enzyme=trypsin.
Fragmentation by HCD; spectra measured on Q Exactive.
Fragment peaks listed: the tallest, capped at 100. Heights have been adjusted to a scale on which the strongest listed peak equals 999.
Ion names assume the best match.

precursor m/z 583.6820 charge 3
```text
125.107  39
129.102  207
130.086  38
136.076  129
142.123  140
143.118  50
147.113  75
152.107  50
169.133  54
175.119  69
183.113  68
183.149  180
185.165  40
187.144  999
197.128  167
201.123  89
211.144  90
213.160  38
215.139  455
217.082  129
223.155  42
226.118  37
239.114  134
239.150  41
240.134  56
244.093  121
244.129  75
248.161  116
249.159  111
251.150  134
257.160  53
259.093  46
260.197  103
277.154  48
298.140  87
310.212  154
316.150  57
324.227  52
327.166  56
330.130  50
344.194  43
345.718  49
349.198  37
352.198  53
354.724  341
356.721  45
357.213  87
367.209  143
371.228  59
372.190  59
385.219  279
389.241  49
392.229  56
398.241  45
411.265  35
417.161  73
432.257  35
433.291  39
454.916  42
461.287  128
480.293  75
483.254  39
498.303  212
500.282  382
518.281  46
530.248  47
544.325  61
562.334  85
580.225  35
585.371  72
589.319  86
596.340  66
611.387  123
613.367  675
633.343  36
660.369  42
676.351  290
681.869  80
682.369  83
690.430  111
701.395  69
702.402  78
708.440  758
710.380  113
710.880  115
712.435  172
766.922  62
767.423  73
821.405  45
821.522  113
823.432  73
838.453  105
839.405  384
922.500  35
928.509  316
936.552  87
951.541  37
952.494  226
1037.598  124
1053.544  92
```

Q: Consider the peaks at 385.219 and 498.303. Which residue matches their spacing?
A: The observed gap, 113.084, agrees with the residue mass of leucine or isoleucine (L/I), 113.084.

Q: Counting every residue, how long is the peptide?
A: 16 amino acid residues.

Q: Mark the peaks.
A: 129.102 -> y1-H2O+ | 130.086 -> y1-NH3+ | 147.113 -> y1+ | 226.118 -> int. SGV-H2O | 239.150 -> b2-H2O+ | 240.134 -> b2-NH3+ | 244.129 -> int. SGV | 248.161 -> y2+ | 257.160 -> b2+ | 298.140 -> int. VTD-H2O | 316.150 -> int. VTD | 324.227 -> int. LPI | 327.166 -> b3-NH3+ | 344.194 -> b3+ | 345.718 -> y6-H2O++ | 352.198 -> int. LHT | 354.724 -> y6++ | 356.721 -> b7++ | 357.213 -> int. SGVI | 367.209 -> y3-H2O+ | 372.190 -> int. QSGV | 385.219 -> y3+ | 398.241 -> b8-H2O++ | 411.265 -> y7++ | 461.287 -> int. PILH | 480.293 -> y4-H2O+ | 483.254 -> b5-NH3+ | 498.303 -> y4+ | 500.282 -> b5+ | 562.334 -> int. PILHT | 585.371 -> a6+ | 596.340 -> b6-NH3+ | 611.387 -> y5+ | 613.367 -> b6+ | 690.430 -> y6-H2O+ | 708.440 -> y6+ | 712.435 -> b7+ | 821.522 -> y7+ | 928.509 -> b9+ | 936.552 -> y8+ | 1037.598 -> y9+

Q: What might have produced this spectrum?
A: KQSGVIVTDLPILHTK, probability 99%

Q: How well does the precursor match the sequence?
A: By calculation the m/z is 583.6805, which means an error of +2.6 ppm.

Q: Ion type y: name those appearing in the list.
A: y1, y2, y3, y4, y5, y6, y7, y8 and y9.